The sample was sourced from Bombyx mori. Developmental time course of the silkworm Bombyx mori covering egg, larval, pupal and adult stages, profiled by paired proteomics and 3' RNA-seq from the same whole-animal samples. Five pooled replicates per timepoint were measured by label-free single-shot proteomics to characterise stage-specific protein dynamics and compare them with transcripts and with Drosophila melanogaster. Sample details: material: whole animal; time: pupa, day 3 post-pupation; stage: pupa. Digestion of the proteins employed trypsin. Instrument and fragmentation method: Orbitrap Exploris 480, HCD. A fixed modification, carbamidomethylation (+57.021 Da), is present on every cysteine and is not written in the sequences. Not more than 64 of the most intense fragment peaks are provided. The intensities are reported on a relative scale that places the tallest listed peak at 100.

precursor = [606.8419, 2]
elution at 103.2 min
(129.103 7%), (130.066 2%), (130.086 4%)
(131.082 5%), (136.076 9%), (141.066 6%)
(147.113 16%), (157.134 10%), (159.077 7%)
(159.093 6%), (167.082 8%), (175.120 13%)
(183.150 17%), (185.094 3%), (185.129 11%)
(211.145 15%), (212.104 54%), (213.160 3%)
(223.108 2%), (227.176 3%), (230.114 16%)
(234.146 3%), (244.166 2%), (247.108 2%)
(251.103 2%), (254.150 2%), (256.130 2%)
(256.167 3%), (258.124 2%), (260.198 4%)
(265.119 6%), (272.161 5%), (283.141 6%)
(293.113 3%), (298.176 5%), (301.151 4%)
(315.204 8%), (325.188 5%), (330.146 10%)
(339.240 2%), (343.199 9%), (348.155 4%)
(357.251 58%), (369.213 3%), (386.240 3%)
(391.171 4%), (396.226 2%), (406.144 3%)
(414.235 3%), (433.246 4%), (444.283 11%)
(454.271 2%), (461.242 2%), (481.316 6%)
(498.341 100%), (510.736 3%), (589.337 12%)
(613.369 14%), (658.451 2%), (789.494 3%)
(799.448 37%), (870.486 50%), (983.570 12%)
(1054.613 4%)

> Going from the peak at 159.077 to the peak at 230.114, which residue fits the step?
Gap: 71.037 | Match: alanine (A) | Residue mass: 71.037

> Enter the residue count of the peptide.
Peptide length = 11 residues.

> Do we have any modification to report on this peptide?
The answer is no.

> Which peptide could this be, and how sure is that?
ASALAWDPLLR
Estimated probability: 0.99

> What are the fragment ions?
a2: 131.082
b2-H2O: 141.066
internal-AL-CO: 157.134
b2: 159.077
Imm-W: 159.093
y1: 175.120
internal-PL-CO: 183.150
internal-AL: 185.129
internal-PL: 211.145
b3-H2O: 212.104
internal-LL: 227.176
b3: 230.114
internal-SAL-H2O: 254.150
internal-ALA: 256.167
internal-AW: 258.124
internal-SAL: 272.161
a4: 315.204
b4-H2O: 325.188
b4: 343.199
a5: 386.240
b5-H2O: 396.226
b5: 414.235
y4-NH3: 481.316
y4: 498.341
y5: 613.369
y6: 799.448
y7: 870.486
y8: 983.570
y9: 1054.613

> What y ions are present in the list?
y1, y4, y5, y6, y7, y8 and y9.

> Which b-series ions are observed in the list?
b2, b3, b4 and b5.

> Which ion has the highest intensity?
At m/z 498.341 the ion is y4, which denotes the last 4 residues (PLLR), charge 1+.